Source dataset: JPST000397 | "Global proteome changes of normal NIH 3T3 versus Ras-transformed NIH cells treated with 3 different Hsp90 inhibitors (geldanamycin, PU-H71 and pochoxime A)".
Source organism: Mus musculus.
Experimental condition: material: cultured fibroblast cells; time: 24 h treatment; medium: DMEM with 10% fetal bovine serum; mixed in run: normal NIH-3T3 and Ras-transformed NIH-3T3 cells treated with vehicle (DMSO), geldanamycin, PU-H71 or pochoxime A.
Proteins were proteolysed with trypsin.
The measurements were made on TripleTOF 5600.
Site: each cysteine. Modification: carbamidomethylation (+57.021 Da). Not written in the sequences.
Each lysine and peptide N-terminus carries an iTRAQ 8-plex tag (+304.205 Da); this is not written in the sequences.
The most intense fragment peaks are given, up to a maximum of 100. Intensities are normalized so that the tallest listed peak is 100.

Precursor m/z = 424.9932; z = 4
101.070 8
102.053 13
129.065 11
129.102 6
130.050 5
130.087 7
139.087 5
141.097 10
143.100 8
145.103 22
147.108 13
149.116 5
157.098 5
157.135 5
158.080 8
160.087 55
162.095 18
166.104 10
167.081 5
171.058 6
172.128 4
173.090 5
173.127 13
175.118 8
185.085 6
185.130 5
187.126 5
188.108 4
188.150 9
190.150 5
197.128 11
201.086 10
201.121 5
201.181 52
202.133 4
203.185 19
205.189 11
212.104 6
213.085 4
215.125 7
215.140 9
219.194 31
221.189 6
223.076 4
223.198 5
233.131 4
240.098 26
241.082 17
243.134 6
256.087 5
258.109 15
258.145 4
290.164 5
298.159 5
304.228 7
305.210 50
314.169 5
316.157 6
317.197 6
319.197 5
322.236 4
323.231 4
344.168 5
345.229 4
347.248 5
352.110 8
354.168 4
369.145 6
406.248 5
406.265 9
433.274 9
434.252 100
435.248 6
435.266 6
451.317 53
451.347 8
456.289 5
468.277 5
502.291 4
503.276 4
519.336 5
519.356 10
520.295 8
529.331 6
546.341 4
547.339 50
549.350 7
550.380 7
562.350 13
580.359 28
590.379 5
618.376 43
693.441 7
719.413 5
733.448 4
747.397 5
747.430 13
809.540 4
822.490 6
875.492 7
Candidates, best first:
1. ELAEQELEK (confidence 0.99)
PTMs: only the fixed ones
Calculated monoisotopic mass: 1695.9504 Da
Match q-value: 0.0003
Source protein: Plectin (Plec, Q9QXS1)
Position in protein: 1833-1841
Order taken from the database: none
Assigned peaks:
ion	m/z
imm. Q	101.070
imm. E	102.053
tag ion	305.210
internal-LAE	314.169
a1	406.265
b1	434.252
y1	451.317
a2	519.336
b2-H2O	529.331
b2	547.339
y2-H2O	562.350
y2	580.359
a3	590.379
b3	618.376
y3	693.441
b4	747.430
y4	822.490
b5	875.492